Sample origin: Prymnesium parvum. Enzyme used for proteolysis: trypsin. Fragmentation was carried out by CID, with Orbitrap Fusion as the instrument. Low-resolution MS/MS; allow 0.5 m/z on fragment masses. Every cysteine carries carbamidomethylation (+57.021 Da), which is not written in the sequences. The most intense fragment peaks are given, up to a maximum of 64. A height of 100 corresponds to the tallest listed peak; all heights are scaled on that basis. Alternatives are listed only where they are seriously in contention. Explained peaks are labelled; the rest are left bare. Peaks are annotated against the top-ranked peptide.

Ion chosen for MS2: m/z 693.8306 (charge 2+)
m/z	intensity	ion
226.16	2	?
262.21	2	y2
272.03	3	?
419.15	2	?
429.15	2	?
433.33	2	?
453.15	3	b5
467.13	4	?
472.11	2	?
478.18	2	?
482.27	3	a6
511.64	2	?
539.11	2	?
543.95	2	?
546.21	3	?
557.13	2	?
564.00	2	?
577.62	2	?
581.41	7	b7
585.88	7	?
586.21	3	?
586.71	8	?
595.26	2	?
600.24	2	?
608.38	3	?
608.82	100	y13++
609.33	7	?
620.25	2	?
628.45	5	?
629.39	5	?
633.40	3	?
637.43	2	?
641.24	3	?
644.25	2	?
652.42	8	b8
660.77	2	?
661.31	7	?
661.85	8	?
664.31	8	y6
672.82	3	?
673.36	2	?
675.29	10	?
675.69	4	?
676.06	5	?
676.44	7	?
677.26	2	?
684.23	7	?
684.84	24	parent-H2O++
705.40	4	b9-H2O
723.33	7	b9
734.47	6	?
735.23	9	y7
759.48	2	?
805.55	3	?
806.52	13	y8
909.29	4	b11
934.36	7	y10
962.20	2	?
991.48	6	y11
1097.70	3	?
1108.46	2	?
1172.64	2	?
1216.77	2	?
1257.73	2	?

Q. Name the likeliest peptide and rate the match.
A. {"GLPQGGAAAGESESR": "99%"}

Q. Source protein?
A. DUF1995 domain-containing protein (AB1Y20_021081, A0AB34JKI4), residues 295 to 309.